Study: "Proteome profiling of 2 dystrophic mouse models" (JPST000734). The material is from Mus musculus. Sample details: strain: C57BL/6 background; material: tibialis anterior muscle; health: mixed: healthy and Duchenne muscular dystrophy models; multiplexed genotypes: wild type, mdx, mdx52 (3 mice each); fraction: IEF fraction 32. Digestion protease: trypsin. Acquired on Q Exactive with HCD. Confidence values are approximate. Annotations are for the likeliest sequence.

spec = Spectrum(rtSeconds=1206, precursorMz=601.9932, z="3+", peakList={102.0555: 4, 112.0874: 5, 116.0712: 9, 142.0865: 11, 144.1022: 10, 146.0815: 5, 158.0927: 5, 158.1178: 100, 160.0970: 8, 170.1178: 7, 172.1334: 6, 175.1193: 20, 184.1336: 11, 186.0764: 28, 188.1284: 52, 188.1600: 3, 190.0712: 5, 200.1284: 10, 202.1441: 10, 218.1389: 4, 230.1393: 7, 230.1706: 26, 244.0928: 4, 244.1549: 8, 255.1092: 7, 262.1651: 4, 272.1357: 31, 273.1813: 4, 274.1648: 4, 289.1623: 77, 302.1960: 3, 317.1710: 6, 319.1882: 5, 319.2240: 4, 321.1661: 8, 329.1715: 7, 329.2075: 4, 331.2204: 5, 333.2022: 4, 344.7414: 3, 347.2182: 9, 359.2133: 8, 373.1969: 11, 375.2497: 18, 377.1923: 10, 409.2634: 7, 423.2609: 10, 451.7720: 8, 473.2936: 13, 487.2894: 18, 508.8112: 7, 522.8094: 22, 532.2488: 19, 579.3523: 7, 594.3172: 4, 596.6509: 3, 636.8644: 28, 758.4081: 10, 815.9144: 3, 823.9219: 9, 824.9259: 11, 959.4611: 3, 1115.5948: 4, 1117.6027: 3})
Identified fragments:
175.1193,y1 +R
289.1623,y2 +N
532.2488,y4 +QD
959.4611,y9
359.2133,b1 +[TMT6plex]-E
423.2609,b3^2+ +K[TMT6plex]E
451.7720,b4^2+ +G
487.2894,b5^2+ +A
522.8094,b6^2+ +A
579.3523,b7^2+ +L
636.8644,b8^2+ +D
758.4081,b10^2+ +QD
158.0927,y1-NH3
272.1357,y2-NH3
331.2204,a1
102.0555,imm. E
112.0874,imm. R-NH3
230.1706,whole tag
Match: [TMT6plex]-EK[TMT6plex]EGAALDQDNR (99%)
Monoisotopic mass: 1802.9528 Da | From protein: Microtubule-associated protein 1A (Map1a, Q9QYR6) | Organism: Mus musculus | Residues whose order the peaks leave open: K2-E3, Q9-D10